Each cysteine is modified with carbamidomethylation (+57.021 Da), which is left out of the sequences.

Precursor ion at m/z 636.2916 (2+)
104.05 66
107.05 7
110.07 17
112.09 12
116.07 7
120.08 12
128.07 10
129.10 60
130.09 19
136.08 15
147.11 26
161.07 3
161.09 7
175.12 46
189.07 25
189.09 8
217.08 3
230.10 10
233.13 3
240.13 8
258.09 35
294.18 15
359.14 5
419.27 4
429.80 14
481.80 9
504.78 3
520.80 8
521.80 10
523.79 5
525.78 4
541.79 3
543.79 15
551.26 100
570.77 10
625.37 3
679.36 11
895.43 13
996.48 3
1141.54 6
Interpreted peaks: 147.11 = y1 | 294.18 = y2 | 551.26 = y4 | 679.36 = y5 | 895.43 = y7 | 996.48 = y8 | 570.77 = y10^2 | 189.07 = b2 | 129.10 = y1-H2O | 130.09 = y1-NH3 | 258.09 = b3-H2O | 359.14 = b4-H2O | 161.07 = a2 | 161.09 = int. ST-CO | 189.09 = int. ST | 217.08 = int. SE | 104.05 = immonium M | 120.08 = immonium F
Assignment: MGSTSEKPCFK
Estimated probability: 99%
Mods: only the fixed ones; Molecular formula: C53H86N14O18S2; Calculated mass: 1270.5686 Da; Precursor error: +0.0 ppm; Explained intensity: 66%; Bonds covered: 8 of 10; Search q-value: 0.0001; Stretches of unproven order: S5-E6, P8-C9

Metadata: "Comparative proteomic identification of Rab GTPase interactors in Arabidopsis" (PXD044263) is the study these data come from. In terms of species, the sample is from Arabidopsis thaliana. Sample details: strain: Col-0; material: roots; treatment: naphthyl acetic acid; dose: 5 µM; time: 3 days after treatment (17 days growth); medium: 0.3x Murashige and Skoog, 1% sucrose, liquid; extract: anti-GFP co-immunoprecipitation of crosslinked microsomes. The digest was prepared with trypsin. Acquisition was done on Q Exactive.